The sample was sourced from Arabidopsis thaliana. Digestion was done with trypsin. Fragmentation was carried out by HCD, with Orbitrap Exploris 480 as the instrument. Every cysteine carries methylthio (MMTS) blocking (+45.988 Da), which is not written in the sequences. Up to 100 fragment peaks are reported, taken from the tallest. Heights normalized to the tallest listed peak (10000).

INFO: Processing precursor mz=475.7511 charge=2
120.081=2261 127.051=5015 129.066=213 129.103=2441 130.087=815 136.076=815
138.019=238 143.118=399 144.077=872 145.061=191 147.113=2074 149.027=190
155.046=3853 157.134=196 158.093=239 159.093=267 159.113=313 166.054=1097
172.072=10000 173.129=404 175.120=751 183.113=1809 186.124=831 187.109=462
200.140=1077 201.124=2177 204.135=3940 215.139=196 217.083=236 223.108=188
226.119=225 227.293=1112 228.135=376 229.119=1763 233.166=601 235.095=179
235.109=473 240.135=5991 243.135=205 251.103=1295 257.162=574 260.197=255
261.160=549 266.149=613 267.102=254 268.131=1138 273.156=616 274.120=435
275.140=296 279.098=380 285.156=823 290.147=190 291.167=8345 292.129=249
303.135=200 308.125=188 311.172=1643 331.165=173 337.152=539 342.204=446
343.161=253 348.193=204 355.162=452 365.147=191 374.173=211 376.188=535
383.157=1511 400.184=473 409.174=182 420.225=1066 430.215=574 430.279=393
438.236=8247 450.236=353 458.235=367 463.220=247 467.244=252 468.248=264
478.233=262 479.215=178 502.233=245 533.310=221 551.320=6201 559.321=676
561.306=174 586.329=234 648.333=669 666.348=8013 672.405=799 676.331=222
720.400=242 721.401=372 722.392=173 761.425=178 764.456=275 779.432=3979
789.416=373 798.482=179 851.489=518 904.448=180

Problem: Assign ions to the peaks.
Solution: 120.081 immonium F; 127.051 SG-H2O internal; 129.103 y1-H2O; 130.087 y1-NH3; 144.077 a2; 145.061 SG internal; 147.113 y1; 155.046 b2-NH3; 172.072 b2; 186.124 y2-H2O; 187.109 y2-NH3; 200.140 NL-CO internal; 201.124 LD-CO internal; 204.135 y2; 228.135 NL internal; 229.119 LD internal; 233.166 IF-CO internal; 235.109 FS internal; 257.162 a3; 261.160 IF internal; 268.131 b3-NH3; 273.156 y3-H2O; 274.120 FSG-H2O internal; 285.156 b3; 291.167 y3; 292.129 FSG internal; 342.204 LDI internal; 343.161 NLD internal; 348.193 IFS internal; 376.188 DIF internal; 383.157 b4-NH3; 400.184 b4; 420.225 y4-H2O; 438.236 y4; 463.220 DIFS internal; 467.244 precursor-NH3++; 533.310 y5-H2O; 551.320 y5; 648.333 y6-H2O; 666.348 y6; 761.425 y7-H2O; 779.432 y7

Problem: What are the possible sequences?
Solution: GNLDIFSGK
How sure: secure, 99%
Next best: none in contention